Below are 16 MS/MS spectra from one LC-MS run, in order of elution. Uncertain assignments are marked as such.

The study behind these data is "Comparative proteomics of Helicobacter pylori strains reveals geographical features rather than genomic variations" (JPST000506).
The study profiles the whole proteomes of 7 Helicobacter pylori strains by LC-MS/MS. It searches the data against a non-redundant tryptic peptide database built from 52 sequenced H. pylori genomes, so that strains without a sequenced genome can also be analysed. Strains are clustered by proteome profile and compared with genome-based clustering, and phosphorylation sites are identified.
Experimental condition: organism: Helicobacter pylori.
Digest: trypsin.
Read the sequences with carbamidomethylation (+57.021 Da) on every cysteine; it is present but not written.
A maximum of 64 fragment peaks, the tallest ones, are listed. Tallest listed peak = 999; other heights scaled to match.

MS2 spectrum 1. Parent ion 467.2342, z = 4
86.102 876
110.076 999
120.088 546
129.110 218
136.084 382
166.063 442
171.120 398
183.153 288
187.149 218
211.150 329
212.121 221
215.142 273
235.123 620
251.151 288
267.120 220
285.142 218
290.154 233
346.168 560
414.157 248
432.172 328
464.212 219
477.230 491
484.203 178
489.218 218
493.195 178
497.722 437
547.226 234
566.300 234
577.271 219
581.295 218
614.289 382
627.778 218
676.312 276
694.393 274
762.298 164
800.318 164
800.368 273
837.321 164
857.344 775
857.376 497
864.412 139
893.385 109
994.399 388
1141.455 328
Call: SGVGLTPLFHGGEHMNGR (probable, 90%)
Matched peaks: 477.230: y4, 489.218: y9-NH3^2, 497.722: y9^2, 614.289: y5, 627.778: y11^2, 676.312: y12^2, 800.368: y7, 857.376: y8, 994.399: y9, 1141.455: y10

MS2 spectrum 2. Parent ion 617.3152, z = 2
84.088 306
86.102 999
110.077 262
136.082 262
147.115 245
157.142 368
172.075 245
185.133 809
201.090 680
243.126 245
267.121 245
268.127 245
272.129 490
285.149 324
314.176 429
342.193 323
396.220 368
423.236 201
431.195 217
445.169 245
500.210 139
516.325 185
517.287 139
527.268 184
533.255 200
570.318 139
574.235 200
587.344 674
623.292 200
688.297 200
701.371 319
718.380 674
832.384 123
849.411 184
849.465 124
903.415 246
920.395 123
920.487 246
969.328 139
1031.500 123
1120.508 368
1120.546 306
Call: IAEAMMGLNGVK (secure, 99%)
Matched peaks: 147.115: y1, 185.133: b2, 272.129: int. AEA, 314.176: b3, 570.318: y6-NH3, 587.344: y6, 701.371: y7-NH3, 718.380: y7, 832.384: y8-NH3, 849.411: y8, 903.415: y9-NH3, 920.487: y9, 1031.500: y10-H2O, 1120.546: y11

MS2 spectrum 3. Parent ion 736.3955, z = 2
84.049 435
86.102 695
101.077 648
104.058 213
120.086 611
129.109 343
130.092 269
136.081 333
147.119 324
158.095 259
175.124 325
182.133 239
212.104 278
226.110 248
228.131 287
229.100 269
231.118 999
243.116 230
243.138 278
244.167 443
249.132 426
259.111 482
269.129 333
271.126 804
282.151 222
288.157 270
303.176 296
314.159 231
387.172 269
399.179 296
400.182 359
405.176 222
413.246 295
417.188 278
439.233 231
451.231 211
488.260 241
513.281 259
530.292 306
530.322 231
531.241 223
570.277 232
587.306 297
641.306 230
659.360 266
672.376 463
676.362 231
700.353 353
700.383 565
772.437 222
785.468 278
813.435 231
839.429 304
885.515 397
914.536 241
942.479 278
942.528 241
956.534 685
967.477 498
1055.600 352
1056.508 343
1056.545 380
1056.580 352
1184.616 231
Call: MREVALIENIQR (secure, 99%)
Matched peaks: 158.095: y1-NH3, 175.124: y1, 271.126: b2-NH3, 288.157: b2, 303.176: y2, 399.179: b3-H2O, 413.246: int. EVAL, 417.188: b3, 513.281: y4-NH3, 530.292: y4, 570.277: b5-NH3, 587.306: b5, 659.360: y5, 672.376: a6, 700.383: b6, 772.437: y6, 785.468: a7, 813.435: b7, 885.515: y7, 942.528: b8, 956.534: y8, 1055.600: y9, 1056.545: b9

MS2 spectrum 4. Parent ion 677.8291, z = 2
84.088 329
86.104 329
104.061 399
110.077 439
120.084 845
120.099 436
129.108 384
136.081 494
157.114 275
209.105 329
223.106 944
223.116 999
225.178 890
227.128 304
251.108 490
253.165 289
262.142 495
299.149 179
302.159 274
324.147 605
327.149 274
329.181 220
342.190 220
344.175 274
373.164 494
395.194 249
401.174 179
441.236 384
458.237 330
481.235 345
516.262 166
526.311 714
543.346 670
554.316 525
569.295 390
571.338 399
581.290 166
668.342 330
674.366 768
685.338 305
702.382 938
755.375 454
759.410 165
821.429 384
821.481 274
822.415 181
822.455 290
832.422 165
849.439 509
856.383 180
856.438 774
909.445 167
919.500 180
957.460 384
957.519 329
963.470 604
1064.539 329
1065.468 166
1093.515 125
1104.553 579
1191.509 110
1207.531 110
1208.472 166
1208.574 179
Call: RIMGLMFDEDK (secure, 98%)
Matched peaks: 253.165: b2-NH3, 262.142: y2, 302.159: int. IMG, 327.149: y5^2, 373.164: y3-H2O, 441.236: b4-NH3, 458.237: b4, 543.346: a5, 554.316: b5-NH3, 571.338: b5, 685.338: b6-NH3, 702.382: b6, 832.422: b7-NH3, 849.439: b7, 1093.515: b9, 1191.509: b10-NH3, 1208.574: b10

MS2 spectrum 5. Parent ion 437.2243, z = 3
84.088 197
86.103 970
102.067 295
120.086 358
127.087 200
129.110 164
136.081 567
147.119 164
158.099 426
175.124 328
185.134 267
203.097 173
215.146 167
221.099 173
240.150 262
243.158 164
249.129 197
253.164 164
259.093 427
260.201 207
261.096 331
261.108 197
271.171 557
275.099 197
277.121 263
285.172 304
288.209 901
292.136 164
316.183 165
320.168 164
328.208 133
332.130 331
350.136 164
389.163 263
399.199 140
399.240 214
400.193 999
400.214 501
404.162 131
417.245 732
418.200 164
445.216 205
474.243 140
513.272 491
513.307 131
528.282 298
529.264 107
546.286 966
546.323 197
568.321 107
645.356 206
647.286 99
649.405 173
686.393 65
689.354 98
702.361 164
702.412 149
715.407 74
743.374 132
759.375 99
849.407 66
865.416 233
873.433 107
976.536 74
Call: LAMEYGVEELR (secure, 99%)
Matched peaks: 129.110: immonium R, 175.124: y1, 185.134: b2, 271.171: y2-NH3, 288.209: y2, 332.130: int. AME, 350.136: int. EYG, 399.240: y3-H2O, 400.214: y3-NH3, 417.245: y3, 445.216: b4, 528.282: y4-H2O, 529.264: y4-NH3, 546.286: y4, 645.356: y5, 647.286: b6-H2O, 702.361: y6, 865.416: y7

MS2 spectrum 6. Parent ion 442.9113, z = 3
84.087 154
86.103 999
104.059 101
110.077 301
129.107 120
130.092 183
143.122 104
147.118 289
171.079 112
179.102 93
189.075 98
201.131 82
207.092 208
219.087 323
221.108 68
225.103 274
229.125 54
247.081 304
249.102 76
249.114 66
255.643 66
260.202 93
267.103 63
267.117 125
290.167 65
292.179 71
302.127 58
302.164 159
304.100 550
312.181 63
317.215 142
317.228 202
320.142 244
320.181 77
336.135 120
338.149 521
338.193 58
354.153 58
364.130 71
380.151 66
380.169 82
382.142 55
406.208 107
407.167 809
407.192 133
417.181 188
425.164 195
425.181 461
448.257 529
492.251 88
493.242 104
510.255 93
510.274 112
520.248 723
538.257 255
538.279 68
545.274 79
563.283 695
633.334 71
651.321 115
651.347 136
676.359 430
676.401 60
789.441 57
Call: AEHSILLDMGIK (secure, 99%)
Matched peaks: 147.118: y1, 249.102: int. EH-H2O, 260.202: y2, 267.103: int. EH, 304.100: int. DMG, 317.215: y3, 320.142: b3-H2O, 338.149: b3, 407.167: b4-H2O, 417.181: int. LDMG, 425.181: b4, 448.257: y4, 520.248: b5-H2O, 538.257: b5, 545.274: y5-H2O, 563.283: y5, 633.334: b6-H2O, 651.347: b6, 676.359: y6, 789.441: y7

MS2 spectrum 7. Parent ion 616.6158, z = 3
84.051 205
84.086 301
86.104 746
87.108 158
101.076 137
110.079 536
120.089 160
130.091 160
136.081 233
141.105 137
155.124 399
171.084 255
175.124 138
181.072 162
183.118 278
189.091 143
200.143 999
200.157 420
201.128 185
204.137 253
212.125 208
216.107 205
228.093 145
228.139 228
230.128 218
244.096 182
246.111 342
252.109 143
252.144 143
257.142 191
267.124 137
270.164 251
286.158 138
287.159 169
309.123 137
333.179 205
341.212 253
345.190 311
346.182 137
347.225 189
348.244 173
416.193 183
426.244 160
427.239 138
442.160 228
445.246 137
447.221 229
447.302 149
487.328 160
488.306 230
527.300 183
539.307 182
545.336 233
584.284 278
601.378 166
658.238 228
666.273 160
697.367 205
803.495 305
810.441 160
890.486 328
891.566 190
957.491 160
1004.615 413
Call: ESQDYMHFLLHNEGK (probable, 90%)
Matched peaks: 130.091: y1-NH3, 189.091: a2, 204.137: y2, 333.179: y3, 442.160: b4-H2O, 447.221: y4, 584.284: y5, 697.367: y6, 810.441: y7

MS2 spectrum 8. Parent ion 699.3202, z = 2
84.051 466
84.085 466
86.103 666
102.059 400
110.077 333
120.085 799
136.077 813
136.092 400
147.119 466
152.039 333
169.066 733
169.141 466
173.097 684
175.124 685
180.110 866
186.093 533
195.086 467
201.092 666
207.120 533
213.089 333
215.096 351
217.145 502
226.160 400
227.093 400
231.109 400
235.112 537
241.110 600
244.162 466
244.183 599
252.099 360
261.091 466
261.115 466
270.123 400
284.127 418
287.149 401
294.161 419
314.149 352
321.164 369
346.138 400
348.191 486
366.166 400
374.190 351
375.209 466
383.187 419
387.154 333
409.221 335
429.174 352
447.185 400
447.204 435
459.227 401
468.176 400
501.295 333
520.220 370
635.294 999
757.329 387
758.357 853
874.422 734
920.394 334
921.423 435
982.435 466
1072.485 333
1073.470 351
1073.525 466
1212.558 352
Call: GQTESFIMEMPK (probable, 90%)
Matched peaks: 169.066: b2-NH3, 186.093: b2, 244.162: y2, 366.166: y6-NH3^2, 375.209: y3, 635.294: y5, 982.435: y8, 1212.558: y10

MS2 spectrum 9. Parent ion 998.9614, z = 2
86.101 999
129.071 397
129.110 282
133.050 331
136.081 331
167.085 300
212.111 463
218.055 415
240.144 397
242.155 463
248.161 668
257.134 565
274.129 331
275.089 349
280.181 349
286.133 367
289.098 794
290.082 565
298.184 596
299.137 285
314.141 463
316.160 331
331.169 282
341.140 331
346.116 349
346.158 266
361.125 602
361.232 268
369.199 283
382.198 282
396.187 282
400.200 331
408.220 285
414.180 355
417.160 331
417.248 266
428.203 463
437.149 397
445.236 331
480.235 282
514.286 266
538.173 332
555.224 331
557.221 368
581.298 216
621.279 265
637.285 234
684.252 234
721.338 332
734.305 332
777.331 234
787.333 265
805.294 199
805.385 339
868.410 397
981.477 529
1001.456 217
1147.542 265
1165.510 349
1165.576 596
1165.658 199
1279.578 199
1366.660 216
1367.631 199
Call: GAICGATSNPSLFCEAITK (secure, 99%)
Matched peaks: 129.071: b2, 242.155: b3, 248.161: y2, 361.232: y3, 721.338: y6, 868.410: y7, 981.477: y8, 1147.542: y10-H2O, 1165.576: y10, 1279.578: y11, 1366.660: y12

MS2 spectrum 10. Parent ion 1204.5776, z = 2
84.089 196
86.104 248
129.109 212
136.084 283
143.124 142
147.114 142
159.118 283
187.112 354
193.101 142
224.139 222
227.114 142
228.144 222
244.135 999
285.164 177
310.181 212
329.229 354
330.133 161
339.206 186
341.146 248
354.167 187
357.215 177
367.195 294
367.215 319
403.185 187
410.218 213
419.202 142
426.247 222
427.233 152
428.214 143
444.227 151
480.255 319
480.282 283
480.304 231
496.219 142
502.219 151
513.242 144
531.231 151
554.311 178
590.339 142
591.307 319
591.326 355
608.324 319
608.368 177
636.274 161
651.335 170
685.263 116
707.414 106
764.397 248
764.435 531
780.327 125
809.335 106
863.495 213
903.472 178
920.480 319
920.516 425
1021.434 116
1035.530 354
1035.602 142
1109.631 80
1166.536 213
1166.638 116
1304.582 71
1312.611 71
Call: SVGLINSQSDNGAMNGVGVQLGYK (secure, 99%)
Matched peaks: 147.114: y1, 159.118: a2, 187.112: b2, 244.135: b3, 310.181: y2, 339.206: b4-H2O, 357.215: b4, 367.195: y3, 480.282: y4, 591.307: y5-NH3, 608.324: y5, 707.414: y6, 764.435: y7, 863.495: y8, 903.472: y9-NH3, 920.516: y9

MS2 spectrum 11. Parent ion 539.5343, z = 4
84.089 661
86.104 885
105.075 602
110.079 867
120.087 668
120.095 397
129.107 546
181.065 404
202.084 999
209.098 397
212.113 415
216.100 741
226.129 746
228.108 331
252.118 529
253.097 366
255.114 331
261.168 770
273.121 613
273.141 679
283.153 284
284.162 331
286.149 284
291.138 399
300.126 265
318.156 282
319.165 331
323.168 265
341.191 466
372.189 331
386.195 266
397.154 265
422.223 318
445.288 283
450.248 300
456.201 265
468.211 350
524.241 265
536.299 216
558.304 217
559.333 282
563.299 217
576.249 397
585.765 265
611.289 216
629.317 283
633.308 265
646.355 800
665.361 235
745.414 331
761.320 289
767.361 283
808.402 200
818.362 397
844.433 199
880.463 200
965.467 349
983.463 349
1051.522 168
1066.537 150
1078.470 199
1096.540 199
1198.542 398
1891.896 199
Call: SQESPTLHNGFIVVSNAINK (probable, 90%)
Matched peaks: 129.107: y1-H2O, 216.100: b2, 261.168: y2, 445.288: y4, 559.333: y5, 629.317: y6-NH3, 646.355: y6, 745.414: y7, 1051.522: b10, 1198.542: b11

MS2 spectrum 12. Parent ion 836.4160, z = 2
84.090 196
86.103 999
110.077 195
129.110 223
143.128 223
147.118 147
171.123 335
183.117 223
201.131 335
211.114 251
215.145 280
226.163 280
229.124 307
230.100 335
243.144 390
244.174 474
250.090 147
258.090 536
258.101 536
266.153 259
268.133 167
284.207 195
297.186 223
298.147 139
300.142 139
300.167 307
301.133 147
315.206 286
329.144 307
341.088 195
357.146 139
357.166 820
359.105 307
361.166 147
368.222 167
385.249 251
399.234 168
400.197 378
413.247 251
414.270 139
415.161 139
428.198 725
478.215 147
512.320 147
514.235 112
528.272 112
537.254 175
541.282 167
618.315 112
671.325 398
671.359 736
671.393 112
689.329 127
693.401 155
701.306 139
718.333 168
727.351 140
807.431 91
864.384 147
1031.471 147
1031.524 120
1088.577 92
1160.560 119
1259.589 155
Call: LGLEVESCIPCVAPK (secure, 99%)
Matched peaks: 147.118: y1, 226.163: y2-H2O, 244.174: y2, 284.207: b3, 315.206: y3, 385.249: a4, 413.247: b4, 414.270: y4, 512.320: b5, 671.359: y6, 1031.524: y9, 1160.560: y10, 1259.589: y11

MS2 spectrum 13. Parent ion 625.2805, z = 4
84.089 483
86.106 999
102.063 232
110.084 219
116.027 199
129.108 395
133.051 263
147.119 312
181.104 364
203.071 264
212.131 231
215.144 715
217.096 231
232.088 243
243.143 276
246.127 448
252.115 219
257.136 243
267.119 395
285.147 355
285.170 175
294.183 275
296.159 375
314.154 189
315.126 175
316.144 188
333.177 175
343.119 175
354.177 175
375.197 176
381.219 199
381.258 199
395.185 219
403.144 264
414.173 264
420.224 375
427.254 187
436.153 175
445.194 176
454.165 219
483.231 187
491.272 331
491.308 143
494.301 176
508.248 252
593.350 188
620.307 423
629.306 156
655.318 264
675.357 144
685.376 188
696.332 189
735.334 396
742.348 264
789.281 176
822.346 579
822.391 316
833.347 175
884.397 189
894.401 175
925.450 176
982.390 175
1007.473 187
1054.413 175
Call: ELALLQEHFSCTSCSDEACLK (probable, 90%)
Matched peaks: 215.144: a2, 246.127: y4^2, 296.159: b3-H2O, 403.144: int. SDEA, 414.173: int. EHF, 420.224: y3, 427.254: b4, 436.153: int. SCTS, 491.272: y4, 508.248: int. LQEH, 620.307: y5, 735.334: y6, 822.346: y7, 982.390: y8

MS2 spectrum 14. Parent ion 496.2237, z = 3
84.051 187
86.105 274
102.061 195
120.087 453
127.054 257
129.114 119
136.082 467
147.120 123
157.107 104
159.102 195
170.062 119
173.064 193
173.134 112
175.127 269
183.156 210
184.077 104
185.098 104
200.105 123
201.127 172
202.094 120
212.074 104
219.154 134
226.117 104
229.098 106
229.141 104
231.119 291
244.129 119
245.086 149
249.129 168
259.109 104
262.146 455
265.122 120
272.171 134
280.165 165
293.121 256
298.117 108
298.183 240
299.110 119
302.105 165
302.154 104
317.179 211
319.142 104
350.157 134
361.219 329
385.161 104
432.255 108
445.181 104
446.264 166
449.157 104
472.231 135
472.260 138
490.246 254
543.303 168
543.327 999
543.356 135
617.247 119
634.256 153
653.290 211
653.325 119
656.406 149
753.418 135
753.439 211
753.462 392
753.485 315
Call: GDEFAQWYEVDK (probable, 90%)
Matched peaks: 147.120: y1, 173.064: b2, 244.129: y2-H2O, 262.146: y2, 302.105: b3, 361.219: y3, 449.157: b4, 472.231: y4-H2O, 490.246: y4, 653.325: y5

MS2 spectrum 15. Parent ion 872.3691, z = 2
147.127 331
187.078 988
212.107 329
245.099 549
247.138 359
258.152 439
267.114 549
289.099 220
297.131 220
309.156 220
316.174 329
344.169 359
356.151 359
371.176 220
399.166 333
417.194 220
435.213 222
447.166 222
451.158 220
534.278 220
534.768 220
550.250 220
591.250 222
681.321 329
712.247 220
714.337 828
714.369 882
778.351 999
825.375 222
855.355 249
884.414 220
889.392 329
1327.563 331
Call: EGMVFCLEPM(ox)VCQK (probable, 90%)
Matched peaks: 187.078: b2, 258.152: y2-NH3, 344.169: int. PM(ox)V, 399.166: b4-H2O, 417.194: b4, 435.213: y3, 534.278: y4, 550.250: int. FCLE, 681.321: y5, 714.369: y6-CH4SO, 778.351: y6, 889.392: y7-H2O, 1327.563: y10

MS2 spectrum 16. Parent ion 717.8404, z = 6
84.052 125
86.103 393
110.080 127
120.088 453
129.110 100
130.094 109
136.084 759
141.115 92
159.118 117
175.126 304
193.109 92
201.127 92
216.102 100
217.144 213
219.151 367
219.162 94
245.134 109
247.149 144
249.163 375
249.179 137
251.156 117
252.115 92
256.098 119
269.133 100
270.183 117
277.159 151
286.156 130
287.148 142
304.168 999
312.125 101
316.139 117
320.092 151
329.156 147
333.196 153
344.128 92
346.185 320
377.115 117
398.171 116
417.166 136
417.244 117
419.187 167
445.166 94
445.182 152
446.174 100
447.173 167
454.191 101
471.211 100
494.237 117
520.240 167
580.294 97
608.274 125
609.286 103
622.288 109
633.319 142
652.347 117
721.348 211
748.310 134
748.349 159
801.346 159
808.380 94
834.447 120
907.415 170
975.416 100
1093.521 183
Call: VAGEHNILPASTNPTIPFTVNTEAEHM(ox)DM(ox)LMVCHHLDK (outside chance, 20%) or VAGEHNILPASTNPTIPFTVNTEAEHMDM(ox)LM(ox)VCHHLDK (outside chance, 20%) or VAGEHNILPASTNPTIPFTVNTEAEHM(ox)DMLM(ox)VCHHLDK (outside chance, 15%)
Matched peaks for the leading candidate: 494.237: b5, 520.240: y8^2, 608.274: b6, 609.286: b6+i, 721.348: b7, 748.310: y18^3, 834.447: b8